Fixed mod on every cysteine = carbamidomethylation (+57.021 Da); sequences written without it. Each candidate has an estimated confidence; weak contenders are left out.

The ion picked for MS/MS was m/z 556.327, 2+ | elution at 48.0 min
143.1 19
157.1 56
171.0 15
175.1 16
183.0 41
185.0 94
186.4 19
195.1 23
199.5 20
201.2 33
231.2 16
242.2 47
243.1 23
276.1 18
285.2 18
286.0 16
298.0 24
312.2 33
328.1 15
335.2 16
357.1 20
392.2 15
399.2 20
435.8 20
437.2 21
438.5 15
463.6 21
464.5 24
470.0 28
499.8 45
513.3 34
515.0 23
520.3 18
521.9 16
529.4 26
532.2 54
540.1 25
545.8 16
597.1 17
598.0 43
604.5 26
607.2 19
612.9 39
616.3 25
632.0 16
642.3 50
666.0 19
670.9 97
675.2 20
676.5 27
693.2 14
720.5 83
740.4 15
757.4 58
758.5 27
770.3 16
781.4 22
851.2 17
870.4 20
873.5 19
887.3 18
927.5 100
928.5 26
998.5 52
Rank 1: IAGIDLPREK (99%)
Molecular formula: C49H86N14O15 | Explained intensity: 36% | Backbone bonds with an ion: 7 of 9 | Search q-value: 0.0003 | Source protein: Small ribosomal subunit protein uS13 (rpsM, D6GQ47) | Position in protein: 4-13 | Organism: Filifactor alocis | Order taken from the database: P7-R8, E9-K10
Peak labels:
157.1,a2
185.0,b2
242.2,b3
276.1,y2
435.8,y7++
464.5,y8++
499.8,y9++
529.4,y4
642.3,y5
740.4,y6-NH3
757.4,y6
758.5,y6 isotope
870.4,y7
927.5,y8
928.5,y8 isotope
998.5,y9

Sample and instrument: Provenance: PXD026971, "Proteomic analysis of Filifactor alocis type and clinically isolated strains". The sample comes from Filifactor alocis. The sample: material: cells; medium: fastidious anaerobe agar; time: 3 days; extract: tryptic digest (PreOmics iST). Digestion enzyme: trypsin. Spectra from Orbitrap Fusion, fragmentation method HCD. Low-resolution MS/MS; allow 0.5 m/z on fragment masses.